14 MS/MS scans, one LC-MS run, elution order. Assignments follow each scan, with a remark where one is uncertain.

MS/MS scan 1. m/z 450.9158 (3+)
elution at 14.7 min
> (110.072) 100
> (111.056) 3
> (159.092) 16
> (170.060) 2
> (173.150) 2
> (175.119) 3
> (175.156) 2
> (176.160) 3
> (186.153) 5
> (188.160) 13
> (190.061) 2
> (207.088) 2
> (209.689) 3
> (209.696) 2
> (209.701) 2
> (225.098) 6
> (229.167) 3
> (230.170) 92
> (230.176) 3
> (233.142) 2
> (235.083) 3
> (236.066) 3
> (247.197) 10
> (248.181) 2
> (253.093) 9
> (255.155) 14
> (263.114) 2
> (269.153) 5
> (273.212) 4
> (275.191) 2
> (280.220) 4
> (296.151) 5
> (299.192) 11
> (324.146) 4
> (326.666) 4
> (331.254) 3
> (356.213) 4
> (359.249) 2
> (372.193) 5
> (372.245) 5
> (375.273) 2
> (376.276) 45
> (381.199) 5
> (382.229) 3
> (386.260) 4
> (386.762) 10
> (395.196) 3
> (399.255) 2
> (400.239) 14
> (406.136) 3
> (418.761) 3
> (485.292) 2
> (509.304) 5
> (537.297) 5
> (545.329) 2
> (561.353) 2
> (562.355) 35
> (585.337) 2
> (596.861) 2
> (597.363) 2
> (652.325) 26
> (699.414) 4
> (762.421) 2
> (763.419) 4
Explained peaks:
y1 +K(+229.16)	376.276
y2 +W	562.355
y3 +H	699.414
b1 +(+229.16)-S(-18.01)	299.192
b2 +T	400.239
b3 +H	537.297
b3++	269.153
b4 +D	652.325
b4++	326.666
b5++ +H	395.196
y1-NH3	359.249
y2-NH3	545.329
b2-H2O	382.229
a2	372.245
a3	509.304
int. HD-CO	225.098
int. HD	253.093
int. HW-CO	296.151
int. HW	324.146
imm. H	110.072
imm. W	159.092
whole tag	230.170
ID: (+229.16)-S(-18.01)THDHWK(+229.16)
Posterior probability: 0.85
Other contenders: (+229.16)-ST(-18.01)HDHWK(+229.16) (confidence 0.05)
Same sequence; the site is what is uncertain.
Protein's organism: Homo sapiens

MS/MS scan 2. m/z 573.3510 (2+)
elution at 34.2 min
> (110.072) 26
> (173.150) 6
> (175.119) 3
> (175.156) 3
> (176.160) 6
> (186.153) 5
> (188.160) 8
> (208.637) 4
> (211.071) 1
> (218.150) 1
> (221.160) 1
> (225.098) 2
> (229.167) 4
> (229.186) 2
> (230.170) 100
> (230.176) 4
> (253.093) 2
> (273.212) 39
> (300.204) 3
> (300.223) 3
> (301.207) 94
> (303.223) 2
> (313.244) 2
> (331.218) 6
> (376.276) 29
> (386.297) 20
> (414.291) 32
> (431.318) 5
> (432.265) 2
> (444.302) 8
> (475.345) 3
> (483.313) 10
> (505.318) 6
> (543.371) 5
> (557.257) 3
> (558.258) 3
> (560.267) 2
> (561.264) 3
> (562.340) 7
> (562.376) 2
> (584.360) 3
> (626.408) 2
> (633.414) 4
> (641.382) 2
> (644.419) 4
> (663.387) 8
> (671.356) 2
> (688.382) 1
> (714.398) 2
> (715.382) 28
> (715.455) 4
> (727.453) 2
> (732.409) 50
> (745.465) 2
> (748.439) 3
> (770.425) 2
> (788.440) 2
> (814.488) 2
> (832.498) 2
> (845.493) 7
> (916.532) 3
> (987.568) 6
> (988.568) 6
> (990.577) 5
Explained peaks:
y1 +K(+229.16)	376.276
y2 +E	505.318
y3 +G	562.340
y4 +T	663.387
y5 +S(-18.01)	732.409
y6 +L	845.493
b1 +(+229.16)-A	301.207
b2 +L	414.291
b3 +S(-18.01)	483.313
b4 +T	584.360
b5 +G	641.382
b6 +E	770.425
y5-H2O	714.398
y5-NH3	715.382
a1	273.212
a2	386.297
whole tag	230.170
ID: (+229.16)-ALS(-18.01)TGEK(+229.16)
Posterior probability: 0.90
Other contenders: none in contention

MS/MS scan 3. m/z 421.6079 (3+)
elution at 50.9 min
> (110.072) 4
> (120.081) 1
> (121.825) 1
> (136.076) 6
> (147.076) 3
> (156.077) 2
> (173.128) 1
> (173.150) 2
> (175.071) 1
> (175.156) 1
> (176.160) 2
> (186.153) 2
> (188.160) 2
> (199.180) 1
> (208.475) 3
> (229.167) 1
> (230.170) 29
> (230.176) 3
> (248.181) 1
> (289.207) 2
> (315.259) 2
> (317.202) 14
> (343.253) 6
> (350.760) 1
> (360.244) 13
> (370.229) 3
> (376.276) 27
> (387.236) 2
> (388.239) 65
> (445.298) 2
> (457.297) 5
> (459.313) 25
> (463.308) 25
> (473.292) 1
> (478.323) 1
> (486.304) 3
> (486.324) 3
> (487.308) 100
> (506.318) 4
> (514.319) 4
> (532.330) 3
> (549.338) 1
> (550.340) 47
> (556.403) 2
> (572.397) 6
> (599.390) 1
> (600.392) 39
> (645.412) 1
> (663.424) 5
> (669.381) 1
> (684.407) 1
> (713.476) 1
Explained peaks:
y1 +K(+229.16)	376.276
y2 +S	463.308
y3 +S	550.340
y4 +I	663.424
b1 +(+229.16)-S	317.202
b2 +A	388.239
b3 +V	487.308
b4 +L	600.392
b5 +I	713.476
y2-H2O	445.298
y3-H2O	532.330
y4-H2O	645.412
b2-H2O	370.229
a1	289.207
a2	360.244
a3	459.313
a4	572.397
int. SS-CO	147.076
int. SS	175.071
whole tag	230.170
ID: (+229.16)-SAVLISSK(+229.16)
Posterior probability: 0.99
Other contenders: none in contention
Protein's organism: Homo sapiens

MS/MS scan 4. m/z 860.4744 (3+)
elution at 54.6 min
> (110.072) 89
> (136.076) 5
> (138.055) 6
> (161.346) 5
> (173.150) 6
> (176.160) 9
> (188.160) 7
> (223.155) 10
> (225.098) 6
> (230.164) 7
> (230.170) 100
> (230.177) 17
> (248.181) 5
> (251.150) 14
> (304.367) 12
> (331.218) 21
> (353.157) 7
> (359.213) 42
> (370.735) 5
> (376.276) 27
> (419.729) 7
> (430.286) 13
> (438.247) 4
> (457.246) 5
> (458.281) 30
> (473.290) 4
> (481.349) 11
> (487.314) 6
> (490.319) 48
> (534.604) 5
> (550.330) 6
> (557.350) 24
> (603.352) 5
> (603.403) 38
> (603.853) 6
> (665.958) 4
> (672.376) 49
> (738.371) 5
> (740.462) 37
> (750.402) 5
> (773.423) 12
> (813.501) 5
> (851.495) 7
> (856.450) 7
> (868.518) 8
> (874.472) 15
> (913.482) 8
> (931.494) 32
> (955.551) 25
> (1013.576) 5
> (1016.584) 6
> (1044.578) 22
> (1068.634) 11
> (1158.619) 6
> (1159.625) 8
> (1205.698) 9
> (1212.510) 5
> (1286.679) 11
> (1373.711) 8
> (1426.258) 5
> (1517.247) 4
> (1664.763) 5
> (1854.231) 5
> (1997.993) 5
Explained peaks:
y1 +K(+229.16)	376.276
y2 +N	490.319
y3 +L	603.403
y4 +H	740.462
y4++	370.735
y5 +Q	868.518
y6 +S	955.551
y7 +L	1068.634
y8 +H	1205.698
y8++	603.352
b1 +(+229.16)-E	359.213
b2 +V	458.281
b3 +V	557.350
b4 +D	672.376
b5 +T	773.423
b6 +T	874.472
b7 +G	931.494
b8 +L	1044.578
b9 +N	1158.619
b10 +Q	1286.679
b11 +S	1373.711
y2-NH3	473.290
y5-NH3	851.495
b7-H2O	913.482
a1	331.218
a2	430.286
a8	1016.584
int. HL-CO	223.155
int. SH	225.098
int. HL	251.150
int. QSH	353.157
imm. H	110.072
whole tag	230.170
y8++ isotope	603.853
b9 isotope	1159.625
ID: (+229.16)-EVVDTTGLNQSHLSQHLNK(+229.16) as its M+1 isotope
Posterior probability: 0.99
Other contenders: none in contention
Protein's organism: Homo sapiens

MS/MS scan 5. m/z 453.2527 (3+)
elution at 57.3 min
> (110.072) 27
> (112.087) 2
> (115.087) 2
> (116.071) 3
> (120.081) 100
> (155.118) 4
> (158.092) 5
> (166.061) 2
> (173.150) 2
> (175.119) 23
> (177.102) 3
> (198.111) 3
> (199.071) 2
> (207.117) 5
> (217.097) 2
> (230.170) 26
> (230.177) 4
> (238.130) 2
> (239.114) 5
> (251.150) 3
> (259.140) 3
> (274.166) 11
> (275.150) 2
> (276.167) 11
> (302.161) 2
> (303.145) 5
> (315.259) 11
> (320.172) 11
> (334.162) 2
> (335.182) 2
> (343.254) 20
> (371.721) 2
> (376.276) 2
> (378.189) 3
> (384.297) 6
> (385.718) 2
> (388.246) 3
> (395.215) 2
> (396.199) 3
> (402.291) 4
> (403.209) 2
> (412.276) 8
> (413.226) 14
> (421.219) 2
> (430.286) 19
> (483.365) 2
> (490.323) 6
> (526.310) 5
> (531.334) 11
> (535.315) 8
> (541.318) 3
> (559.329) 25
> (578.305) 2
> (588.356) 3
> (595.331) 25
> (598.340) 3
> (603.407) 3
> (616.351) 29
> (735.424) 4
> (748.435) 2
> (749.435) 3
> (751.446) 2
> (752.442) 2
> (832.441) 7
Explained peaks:
y1 +R	175.119
y2 +T	276.167
y3 +H	413.226
y3++	207.117
y4 +I	526.310
y5 +S(-18.01)	595.331
b1 +(+229.16)-L	343.254
b2 +S	430.286
b3 +E	559.329
b4 +G	616.351
b6 +FS(-18.01)	832.441
y1-NH3	158.092
y2-NH3	259.140
y3-H2O	395.215
y3-NH3	396.199
y3-H2O++	198.111
y5-NH3	578.305
b2-H2O	412.276
b3-H2O	541.318
b4-H2O	598.340
a1	315.259
a2	402.291
a3	531.334
a4	588.356
int. FS(-18.01)	217.097
int. HT	239.114
int. IH	251.150
int. S(-18.01)IH-H2O	302.161
int. S(-18.01)IH	320.172
int. S(-18.01)IHT	421.219
imm. H	110.072
imm. R-NH3	112.087
imm. F	120.081
whole tag	230.170
ID: (+229.16)-LSEGFS(-18.01)IHTR
Posterior probability: 0.90
Other contenders: none in contention
Protein's organism: Homo sapiens

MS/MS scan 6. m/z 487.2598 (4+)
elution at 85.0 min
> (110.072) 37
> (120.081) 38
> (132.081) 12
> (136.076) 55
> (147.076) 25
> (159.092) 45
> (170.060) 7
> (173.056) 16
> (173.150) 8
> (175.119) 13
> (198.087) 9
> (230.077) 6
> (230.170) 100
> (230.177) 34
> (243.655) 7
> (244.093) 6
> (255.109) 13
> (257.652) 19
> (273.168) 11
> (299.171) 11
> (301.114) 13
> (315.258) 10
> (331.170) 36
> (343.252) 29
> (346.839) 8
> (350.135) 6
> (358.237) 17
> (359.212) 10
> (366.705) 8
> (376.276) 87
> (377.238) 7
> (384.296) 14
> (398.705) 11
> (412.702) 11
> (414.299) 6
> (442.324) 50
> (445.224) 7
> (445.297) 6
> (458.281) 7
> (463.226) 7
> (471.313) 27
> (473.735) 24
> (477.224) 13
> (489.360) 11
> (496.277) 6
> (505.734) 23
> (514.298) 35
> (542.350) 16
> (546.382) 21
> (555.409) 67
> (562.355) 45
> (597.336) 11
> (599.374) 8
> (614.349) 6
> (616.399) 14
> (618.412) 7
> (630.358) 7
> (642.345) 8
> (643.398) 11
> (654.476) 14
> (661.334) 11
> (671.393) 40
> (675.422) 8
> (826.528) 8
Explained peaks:
y1 +K(+229.16)	376.276
y2 +W	562.355
b1 +(+229.16)-F	377.238
b2 +H	514.298
b2++	257.652
b3 +M(+15.99)	661.334
b3++	331.170
b4++ +Y	412.702
b5++ +E	477.224
b6++ +G	505.734
y2-NH3++	273.168
b3-CH4SO	597.336
int. YEG	350.135
imm. H	110.072
imm. F	120.081
imm. Y	136.076
imm. W	159.092
whole tag	230.170
ID: (+229.16)-FHM(+15.99)YEGYPLWK(+229.16) as its M+1 isotope
Posterior probability: 0.99
Other contenders: none in contention
Protein's organism: Homo sapiens

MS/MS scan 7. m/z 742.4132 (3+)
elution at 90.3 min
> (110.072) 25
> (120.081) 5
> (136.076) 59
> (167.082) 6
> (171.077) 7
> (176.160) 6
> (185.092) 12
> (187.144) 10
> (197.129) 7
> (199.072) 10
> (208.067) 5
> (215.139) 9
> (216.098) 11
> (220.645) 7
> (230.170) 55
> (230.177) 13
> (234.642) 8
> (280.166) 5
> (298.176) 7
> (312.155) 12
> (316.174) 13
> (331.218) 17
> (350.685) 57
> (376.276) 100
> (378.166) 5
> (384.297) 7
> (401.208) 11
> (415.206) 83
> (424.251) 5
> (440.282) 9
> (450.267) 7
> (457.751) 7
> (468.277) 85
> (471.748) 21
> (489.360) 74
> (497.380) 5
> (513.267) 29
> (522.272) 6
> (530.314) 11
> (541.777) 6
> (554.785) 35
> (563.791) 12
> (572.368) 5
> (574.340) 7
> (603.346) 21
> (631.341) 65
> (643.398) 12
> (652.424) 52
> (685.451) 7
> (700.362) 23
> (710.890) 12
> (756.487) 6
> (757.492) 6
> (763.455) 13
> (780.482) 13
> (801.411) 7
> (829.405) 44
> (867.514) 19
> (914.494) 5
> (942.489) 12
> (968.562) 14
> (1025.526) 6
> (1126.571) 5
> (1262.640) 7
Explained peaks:
y1 +K(+229.16)	376.276
y2 +I	489.360
y3 +Y	652.424
y4 +Q	780.482
y5 +S	867.514
y6 +T	968.562
b1 +(+229.16)-T	331.218
b2 +H	468.277
b2++	234.642
b3 +Y	631.341
b3++	316.174
b4 +S(-18.01)	700.362
b4++	350.685
b5 +E	829.405
b5++	415.206
b6 +L	942.489
b6++	471.748
b7++ +T	522.272
y4-NH3	763.455
b2-H2O	450.267
b7-H2O	1025.526
b7-H2O++	513.267
b8-H2O	1126.571
b8-H2O++	563.791
a2	440.282
a3	603.346
a5	801.411
a6	914.494
int. S(-18.01)E-CO	171.077
int. LT-CO	187.144
int. LT-H2O	197.129
int. S(-18.01)E	199.072
int. LT	215.139
int. SQ	216.098
int. S(-18.01)EL	312.155
imm. H	110.072
imm. Y	136.076
whole tag	230.170
ID: (+229.16)-THYS(-18.01)ELTTLTSQYIK(+229.16)
Posterior probability: 0.90
Other contenders: none in contention
Protein's organism: Homo sapiens

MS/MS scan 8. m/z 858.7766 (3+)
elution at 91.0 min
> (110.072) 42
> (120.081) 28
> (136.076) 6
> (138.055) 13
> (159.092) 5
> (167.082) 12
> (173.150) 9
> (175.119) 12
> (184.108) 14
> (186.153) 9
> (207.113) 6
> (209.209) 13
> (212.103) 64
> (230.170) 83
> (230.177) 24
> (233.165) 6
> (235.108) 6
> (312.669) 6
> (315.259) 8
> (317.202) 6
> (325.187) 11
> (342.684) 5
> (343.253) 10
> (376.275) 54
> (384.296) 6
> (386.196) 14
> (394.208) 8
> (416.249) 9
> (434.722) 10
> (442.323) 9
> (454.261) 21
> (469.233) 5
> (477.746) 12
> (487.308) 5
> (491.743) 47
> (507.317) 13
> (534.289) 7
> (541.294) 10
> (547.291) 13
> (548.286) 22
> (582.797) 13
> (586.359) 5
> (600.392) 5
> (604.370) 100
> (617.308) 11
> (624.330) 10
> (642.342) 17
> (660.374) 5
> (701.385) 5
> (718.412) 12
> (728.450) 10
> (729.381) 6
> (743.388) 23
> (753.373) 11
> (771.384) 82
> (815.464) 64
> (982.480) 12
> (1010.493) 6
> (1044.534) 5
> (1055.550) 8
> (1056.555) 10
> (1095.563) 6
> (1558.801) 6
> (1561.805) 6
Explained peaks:
y1 +K(+229.16)	376.275
y2 +M	507.317
y3 +P	604.370
y4 +N	718.412
y5 +P	815.464
y7 +ND	1044.534
b1 +(+229.16)-S	317.202
b2 +H	454.261
b3 +S	541.294
b4 +T	642.342
b5 +E	771.384
b5++	386.196
b6++ +P	434.722
b7 +N	982.480
b7++	491.743
b8 +L	1095.563
b8++	548.286
y3-H2O	586.359
y4-NH3	701.385
b4-H2O	624.330
b4-H2O++	312.669
b5-H2O	753.373
b9-H2O++	582.797
a5	743.388
int. PN-CO	184.108
int. SF-CO	207.113
int. PN	212.103
int. SF	235.108
int. PNL	325.187
imm. H	110.072
imm. F	120.081
whole tag	230.170
ID: (+229.16)-SHSTEPNLSSFLNDPNPMK(+229.16) as its M+1 isotope
Posterior probability: 0.99
Other contenders: none in contention
Protein's organism: Homo sapiens

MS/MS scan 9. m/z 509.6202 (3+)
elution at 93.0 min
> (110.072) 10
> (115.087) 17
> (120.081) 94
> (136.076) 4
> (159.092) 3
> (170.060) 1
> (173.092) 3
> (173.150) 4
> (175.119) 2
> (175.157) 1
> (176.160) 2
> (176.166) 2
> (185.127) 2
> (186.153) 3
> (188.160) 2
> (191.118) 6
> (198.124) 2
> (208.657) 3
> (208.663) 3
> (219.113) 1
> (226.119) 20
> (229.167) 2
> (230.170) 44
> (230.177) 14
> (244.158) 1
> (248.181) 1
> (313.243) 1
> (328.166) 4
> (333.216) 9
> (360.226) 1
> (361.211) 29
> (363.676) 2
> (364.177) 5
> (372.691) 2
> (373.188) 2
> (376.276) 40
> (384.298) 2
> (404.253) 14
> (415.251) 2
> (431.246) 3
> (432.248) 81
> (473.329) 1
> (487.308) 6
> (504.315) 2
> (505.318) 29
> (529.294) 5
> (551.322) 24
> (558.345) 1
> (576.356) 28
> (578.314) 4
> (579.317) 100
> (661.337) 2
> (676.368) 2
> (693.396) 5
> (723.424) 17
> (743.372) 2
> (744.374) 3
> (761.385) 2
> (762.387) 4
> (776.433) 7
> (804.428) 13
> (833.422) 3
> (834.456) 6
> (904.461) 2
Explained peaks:
y1 +K(+229.16)	376.276
y2 +E	505.318
y3 +A	576.356
y4 +F	723.424
b1 +(+229.16)-M	361.211
b2 +A	432.248
b3 +F	579.317
b4 +P	676.368
b5 +Q	804.428
y2-H2O	487.308
y2-H2O++	244.158
y3-H2O	558.345
y5-NH3	834.456
a1	333.216
a2	404.253
a3	551.322
a5	776.433
int. AF-CO	191.118
int. PQ-CO	198.124
int. AF	219.113
int. PQ	226.119
int. FPQ	373.188
imm. F	120.081
whole tag	230.170
ID: (+229.16)-MAFPQFAEK(+229.16)
Posterior probability: 0.99
Other contenders: none in contention
Protein's organism: Homo sapiens

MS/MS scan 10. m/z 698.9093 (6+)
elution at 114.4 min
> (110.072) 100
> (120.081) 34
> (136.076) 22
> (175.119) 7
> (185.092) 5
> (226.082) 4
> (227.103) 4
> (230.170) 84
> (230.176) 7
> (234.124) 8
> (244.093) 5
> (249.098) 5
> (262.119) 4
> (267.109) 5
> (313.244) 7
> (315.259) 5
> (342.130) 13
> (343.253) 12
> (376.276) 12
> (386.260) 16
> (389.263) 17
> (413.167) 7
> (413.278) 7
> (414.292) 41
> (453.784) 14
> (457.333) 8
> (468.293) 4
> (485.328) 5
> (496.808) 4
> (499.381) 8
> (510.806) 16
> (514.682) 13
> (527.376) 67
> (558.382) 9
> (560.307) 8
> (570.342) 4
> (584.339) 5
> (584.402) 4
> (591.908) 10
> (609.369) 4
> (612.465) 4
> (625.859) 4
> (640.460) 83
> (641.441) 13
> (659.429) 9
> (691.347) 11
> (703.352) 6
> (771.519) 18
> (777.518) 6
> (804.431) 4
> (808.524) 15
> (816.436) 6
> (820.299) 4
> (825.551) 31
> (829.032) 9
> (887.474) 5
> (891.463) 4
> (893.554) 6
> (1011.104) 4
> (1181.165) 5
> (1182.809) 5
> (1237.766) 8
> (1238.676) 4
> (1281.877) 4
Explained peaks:
y1 +K(+229.16)	376.276
y5	825.551
y5++	413.278
y6 +K(+229.16)	1182.809
y6++	591.908
y7 +V	1281.877
y7++	641.441
y9++ +FI	771.519
y9+++	514.682
y10++ +D	829.032
y11++ +E	893.554
y16++	1181.165
b1 +(+229.16)-I	343.253
b2 +A	414.292
b3 +I	527.376
b4 +L	640.460
b5 +H	777.518
b5++	389.263
b6++ +E	453.784
b7++ +N	510.806
b8++ +F	584.339
b12+++	609.369
y5-NH3	808.524
b9-H2O++	625.859
a1	315.259
a3	499.381
a4	612.465
int. EN-H2O	226.082
int. PE	227.103
int. NF-CO	234.124
int. EN	244.093
int. HE-H2O	249.098
int. NF	262.119
int. HE	267.109
int. PED	342.130
int. PEDA	413.167
int. VK(+229.16)	457.333
int. TVK(+229.16)	558.382
int. TTVK(+229.16)	659.429
imm. H	110.072
imm. F	120.081
imm. Y	136.076
whole tag	230.170
ID: (+229.16)-IAILHENFTTVK(+229.16)PEDAYEDFIVK(+229.16)PPVRK(+229.16) as its M+2 isotope
Posterior probability: 0.99
Other contenders: none in contention
Protein's organism: Homo sapiens

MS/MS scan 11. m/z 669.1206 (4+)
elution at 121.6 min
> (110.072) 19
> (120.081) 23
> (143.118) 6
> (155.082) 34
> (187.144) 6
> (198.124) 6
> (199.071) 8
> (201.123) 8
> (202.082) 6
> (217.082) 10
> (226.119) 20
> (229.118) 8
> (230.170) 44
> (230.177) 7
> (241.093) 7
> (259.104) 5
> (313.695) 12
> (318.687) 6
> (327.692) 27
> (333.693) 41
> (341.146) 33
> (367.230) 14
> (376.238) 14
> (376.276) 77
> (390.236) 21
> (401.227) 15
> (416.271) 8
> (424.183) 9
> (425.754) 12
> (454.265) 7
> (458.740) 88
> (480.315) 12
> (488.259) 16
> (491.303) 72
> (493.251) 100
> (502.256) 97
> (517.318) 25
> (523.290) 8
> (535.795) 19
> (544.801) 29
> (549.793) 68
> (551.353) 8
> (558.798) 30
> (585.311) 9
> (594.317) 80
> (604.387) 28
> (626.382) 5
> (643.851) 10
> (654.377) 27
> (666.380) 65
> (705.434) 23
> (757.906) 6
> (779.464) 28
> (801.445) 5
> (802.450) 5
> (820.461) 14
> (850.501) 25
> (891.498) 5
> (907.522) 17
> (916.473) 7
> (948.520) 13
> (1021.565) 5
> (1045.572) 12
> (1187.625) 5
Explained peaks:
y1 +K(+229.16)	376.276
y2 +D	491.303
y3 +L	604.387
y4 +T	705.434
y5 +D	820.461
y6 +A	891.498
y7 +G	948.520
y8 +P	1045.572
y8++	523.290
b2 +(+229.16)-SV	416.271
b3 +T	517.318
b4 +H	654.377
b4++	327.692
b5 +F	801.445
b5++	401.227
b6 +D	916.473
b6++	458.740
b7++ +S	502.256
b8++ +L	558.798
b9 +A	1187.625
b9++	594.317
b10++ +V	643.851
b12++ +ID	757.906
y5-H2O	802.450
b4-H2O++	318.687
b7-H2O++	493.251
b8-H2O++	549.793
b9-H2O++	585.311
a4	626.382
int. PG	155.082
int. DT-H2O	199.071
int. VT	201.123
int. DT	217.082
int. PGA	226.119
int. ID	229.118
int. PGAD	341.146
imm. H	110.072
imm. F	120.081
whole tag	230.170
ID: (+229.16)-SVTHFDSLAVIDIPGADTLDK(+229.16) as its M+1 isotope
Posterior probability: 0.99
Other contenders: none in contention
Protein's organism: Homo sapiens

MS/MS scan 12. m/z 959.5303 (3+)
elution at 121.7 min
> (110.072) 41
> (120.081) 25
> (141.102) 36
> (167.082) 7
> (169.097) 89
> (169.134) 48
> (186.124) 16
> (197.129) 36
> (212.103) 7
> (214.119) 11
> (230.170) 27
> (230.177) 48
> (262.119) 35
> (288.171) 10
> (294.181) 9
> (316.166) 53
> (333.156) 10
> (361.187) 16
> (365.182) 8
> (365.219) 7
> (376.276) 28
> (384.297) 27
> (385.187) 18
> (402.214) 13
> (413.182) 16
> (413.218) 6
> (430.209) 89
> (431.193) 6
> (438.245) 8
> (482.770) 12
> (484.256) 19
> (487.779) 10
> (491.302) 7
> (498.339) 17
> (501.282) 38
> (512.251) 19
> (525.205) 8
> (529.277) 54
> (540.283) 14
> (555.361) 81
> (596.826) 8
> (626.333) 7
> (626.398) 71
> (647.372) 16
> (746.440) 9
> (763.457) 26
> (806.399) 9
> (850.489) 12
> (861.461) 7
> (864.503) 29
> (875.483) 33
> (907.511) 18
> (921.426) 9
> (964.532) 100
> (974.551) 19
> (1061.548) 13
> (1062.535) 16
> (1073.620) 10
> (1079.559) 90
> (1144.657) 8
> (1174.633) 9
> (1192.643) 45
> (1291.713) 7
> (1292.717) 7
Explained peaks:
y1 +K(+229.16)	376.276
y2 +D	491.302
y5 +PYL	864.503
b4	647.372
b5 +V	746.440
b6 +E	875.483
b7 +V	974.551
b8 +V	1073.620
b9 +A	1144.657
y3-NH3++	294.181
imm. H	110.072
imm. F	120.081
whole tag	230.170
ID: (+229.16)-GVFNVEVVAVSSIHTQDPYLDK(+229.16) as its M+1 isotope
Posterior probability: 0.80
Other contenders: none in contention

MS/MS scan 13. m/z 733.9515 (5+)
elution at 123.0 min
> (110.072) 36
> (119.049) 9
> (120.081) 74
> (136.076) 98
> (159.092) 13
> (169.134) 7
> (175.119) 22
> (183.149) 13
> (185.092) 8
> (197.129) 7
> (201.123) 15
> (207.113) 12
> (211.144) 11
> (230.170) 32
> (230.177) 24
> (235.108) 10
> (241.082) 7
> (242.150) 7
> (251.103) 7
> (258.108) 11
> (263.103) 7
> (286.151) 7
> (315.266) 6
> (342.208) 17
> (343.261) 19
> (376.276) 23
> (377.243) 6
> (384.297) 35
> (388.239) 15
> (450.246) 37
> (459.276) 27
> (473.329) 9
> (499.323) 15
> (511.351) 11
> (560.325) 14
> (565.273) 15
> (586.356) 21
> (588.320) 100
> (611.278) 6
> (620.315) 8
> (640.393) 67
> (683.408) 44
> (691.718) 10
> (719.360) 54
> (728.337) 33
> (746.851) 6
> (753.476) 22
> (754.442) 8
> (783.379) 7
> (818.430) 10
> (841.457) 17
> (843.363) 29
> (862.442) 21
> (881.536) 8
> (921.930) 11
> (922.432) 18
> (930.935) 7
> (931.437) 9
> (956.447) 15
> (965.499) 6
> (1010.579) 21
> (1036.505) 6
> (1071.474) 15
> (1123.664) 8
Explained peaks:
y1 +R	175.119
y3 +FQ	450.246
y4 +D	565.273
y5 +Y	728.337
y6 +D	843.363
y7 +L	956.447
y8 +D	1071.474
b2 +(+229.16)-SA	388.239
b3 +A	459.276
b4 +E	588.320
b5 +M	719.360
b12++	746.851
b16++	930.935
y2-NH3	286.151
b16-H2O++	921.930
a4	560.325
int. PL-CO	183.149
int. PS	185.092
int. VT	201.123
int. SF-CO	207.113
int. PL	211.144
int. SF	235.108
int. FD	263.103
imm. H	110.072
imm. F	120.081
imm. Y	136.076
whole tag	230.170
b16-H2O++ isotope	922.432
b16++ isotope	931.437
ID: (+229.16)-SAAEMYGSVTEHPSPSPLLSSSFDLDYDFQR as its M+3 isotope
Posterior probability: 0.90
Other contenders: none in contention
Protein's organism: Homo sapiens

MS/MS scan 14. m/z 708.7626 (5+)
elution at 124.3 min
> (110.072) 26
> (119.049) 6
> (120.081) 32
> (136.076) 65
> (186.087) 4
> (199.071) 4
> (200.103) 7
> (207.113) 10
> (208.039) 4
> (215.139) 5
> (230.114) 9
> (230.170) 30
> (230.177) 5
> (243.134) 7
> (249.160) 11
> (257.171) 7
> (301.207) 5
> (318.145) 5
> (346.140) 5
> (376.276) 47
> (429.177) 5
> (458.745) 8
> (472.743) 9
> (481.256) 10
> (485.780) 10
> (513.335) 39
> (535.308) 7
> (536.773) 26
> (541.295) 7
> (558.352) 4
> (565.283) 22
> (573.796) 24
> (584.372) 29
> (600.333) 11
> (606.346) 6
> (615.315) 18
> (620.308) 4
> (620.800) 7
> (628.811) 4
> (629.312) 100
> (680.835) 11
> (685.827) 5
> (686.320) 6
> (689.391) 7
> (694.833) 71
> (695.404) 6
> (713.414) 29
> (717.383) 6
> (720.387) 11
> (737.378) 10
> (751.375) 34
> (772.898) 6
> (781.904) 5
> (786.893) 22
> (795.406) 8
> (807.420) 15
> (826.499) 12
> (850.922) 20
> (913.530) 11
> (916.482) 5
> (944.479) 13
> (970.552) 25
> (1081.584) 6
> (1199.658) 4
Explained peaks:
y1 +K(+229.16)	376.276
y2 +H	513.335
y2++	257.171
y3 +A	584.372
y4 +E	713.414
y5 +I	826.499
y6 +S	913.530
y7 +G	970.552
y7++	485.780
y9 +TQ	1199.658
y9++	600.333
y11++ +SF	717.383
y12++ +E	781.904
b1 +(+229.16)-A	301.207
b3 +YA	535.308
b4 +A	606.346
b5 +N	720.387
b6 +S	807.420
b7 +H	944.479
b7++	472.743
b8++ +Q	536.773
b9++ +G	565.283
b10++ +Q	629.312
b11++ +M	694.833
b12++ +L	751.375
b13++ +A	786.893
b14++ +Q	850.922
y4-H2O	695.404
y8-NH3	1081.584
y8-NH3++	541.295
y12-H2O++	772.898
b10-H2O++	620.308
b10-NH3++	620.800
b11-H2O++	685.827
b11-NH3++	686.320
a7	916.482
int. AN	186.087
int. AQ	200.103
int. IE-CO	215.139
int. TQ	230.114
int. IE	243.134
imm. H	110.072
imm. F	120.081
imm. Y	136.076
whole tag	230.170
ID: (+229.16)-AYAANSHQGQMLAQYIESFTQGSIEAHK(+229.16) as its M+1 isotope
Posterior probability: 0.99
Other contenders: none in contention
Protein's organism: Homo sapiens

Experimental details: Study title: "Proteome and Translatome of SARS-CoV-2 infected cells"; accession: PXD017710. Sampled organism(s): Homo sapiens. Sample conditions: run type: fraction series; material: cells; fraction: 7. Peptides were generated by digestion with trypsin. Fragmentation by HCD; spectra measured on Q Exactive HF.